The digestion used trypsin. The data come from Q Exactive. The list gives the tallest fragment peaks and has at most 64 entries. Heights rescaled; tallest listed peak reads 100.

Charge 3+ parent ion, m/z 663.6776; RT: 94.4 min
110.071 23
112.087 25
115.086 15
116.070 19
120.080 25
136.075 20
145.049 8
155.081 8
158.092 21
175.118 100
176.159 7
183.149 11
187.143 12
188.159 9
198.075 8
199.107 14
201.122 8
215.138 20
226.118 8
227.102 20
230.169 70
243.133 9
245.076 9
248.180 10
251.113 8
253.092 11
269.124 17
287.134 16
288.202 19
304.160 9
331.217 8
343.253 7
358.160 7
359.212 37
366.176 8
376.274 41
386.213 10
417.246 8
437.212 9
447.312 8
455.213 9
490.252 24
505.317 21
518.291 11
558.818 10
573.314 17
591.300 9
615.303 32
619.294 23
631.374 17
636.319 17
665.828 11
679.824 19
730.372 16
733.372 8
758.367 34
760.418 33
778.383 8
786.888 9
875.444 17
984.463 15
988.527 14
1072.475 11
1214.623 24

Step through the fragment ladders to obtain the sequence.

With m/z 663.6776 and charge 3+, the precursor has a neutral mass of 1988.011 Da.

The y ions, taken from the C-terminus, build up from water plus a proton (19.018):
y1 175.118: +156.100 = R
y2 304.160: +129.042 = E
y3 417.246: +113.086 = L/I
y4 518.291: +101.045 = T
y5 631.374: +113.083 = L/I
y6 760.418: +129.044 = E
y7 875.444: +115.026 = D
y8 988.527: +113.083 = L/I
y10 1214.623: +226.096 = a gap that may be E + P (this step gives no order)
Intact peptide (MH+) less the final y ion: 774.40 = an unread stretch

b ions, from the N-terminus, starting at a proton (1.007):
b1 359.212: +358.205 = E with the terminal +229.16
b2 490.252: +131.040 = M
b3 619.294: +129.042 = E

From b 619.294, y 1214.623 and the neutral mass: 156.11 = R

What the steps support is [+229.1629]-EMER[gap 226.096]LDELTLER; they leave the rest open. Any L could be I.

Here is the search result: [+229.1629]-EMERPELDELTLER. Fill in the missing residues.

226.096 Da is PE, whose residues add up to 226.095.
The whole peptide comes to 1988.009 Da, against 1988.011 measured.

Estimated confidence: 0.99
Peak annotations:
immonium R-NH3: 112.087
y1-NH3+: 158.092
y1+: 175.118
int LT-CO: 187.143
int PE-CO: 199.107
int LT: 215.138
int PE: 227.102
intact tag: 230.169
int EL: 243.133
int DE: 245.076
y2-NH3+: 287.134
y2+: 304.160
a1+: 331.217
int ELD: 358.160
b1+: 359.212
y3+: 417.246
int PELD: 455.213
b2+: 490.252
y4+: 518.291
a3+: 591.300
b8++: 615.303
b3+: 619.294
y5+: 631.374
b9++: 679.824
b4-NH3+: 758.367
y6+: 760.418
b11-NH3++: 778.383
b11++: 786.888
y7+: 875.444
b6-NH3+: 984.463
y8+: 988.527
y10+: 1214.623